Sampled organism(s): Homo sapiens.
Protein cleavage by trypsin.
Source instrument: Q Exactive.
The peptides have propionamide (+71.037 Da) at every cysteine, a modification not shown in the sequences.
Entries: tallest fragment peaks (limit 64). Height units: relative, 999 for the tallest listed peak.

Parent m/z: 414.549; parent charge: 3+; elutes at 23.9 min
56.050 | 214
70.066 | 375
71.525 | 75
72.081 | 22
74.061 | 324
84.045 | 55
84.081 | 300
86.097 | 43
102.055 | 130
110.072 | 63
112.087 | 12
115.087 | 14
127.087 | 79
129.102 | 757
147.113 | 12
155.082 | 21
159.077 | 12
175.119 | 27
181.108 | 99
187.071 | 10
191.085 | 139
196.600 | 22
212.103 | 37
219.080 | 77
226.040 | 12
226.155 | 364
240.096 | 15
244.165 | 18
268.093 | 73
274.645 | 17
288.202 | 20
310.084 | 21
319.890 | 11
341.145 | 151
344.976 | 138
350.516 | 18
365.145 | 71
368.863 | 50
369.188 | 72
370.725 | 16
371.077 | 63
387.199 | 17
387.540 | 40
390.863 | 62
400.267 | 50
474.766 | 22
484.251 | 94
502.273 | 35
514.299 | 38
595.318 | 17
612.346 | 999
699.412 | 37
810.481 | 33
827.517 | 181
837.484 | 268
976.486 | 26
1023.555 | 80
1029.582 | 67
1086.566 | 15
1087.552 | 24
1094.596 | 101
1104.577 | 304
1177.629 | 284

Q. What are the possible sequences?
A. {"M[Oxidation]AGEPKPDRPK": "99%"}

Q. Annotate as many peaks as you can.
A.
70.07,Imm-P
74.06,y1^2
84.05,Imm-E-18
84.08,Imm-K-17
102.06,Imm-E
112.09,Imm-R-17
129.10,y1-18
147.11,y1
155.08,b2-64
191.09,a2
212.10,b3-64
219.08,b2
226.16,y2-18
244.17,y2
341.15,b4-64
369.19,int PDR
370.73,y6^2
400.27,y3
474.77,y8-18^2
595.32,y5-17
612.35,y5
1023.56,y9
1094.60,y10

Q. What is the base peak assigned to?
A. m/z 612.346: y5, the last 5 residues (PDRPK), charge 1+.

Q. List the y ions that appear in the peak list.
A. y1, y2, y3, y5, y6, y9 and y10.

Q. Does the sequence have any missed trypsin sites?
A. The peptide contains none.

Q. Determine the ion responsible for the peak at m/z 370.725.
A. Assignment for m/z 370.725: y6^2, i.e. the last 6 residues (KPDRPK), charge 2+.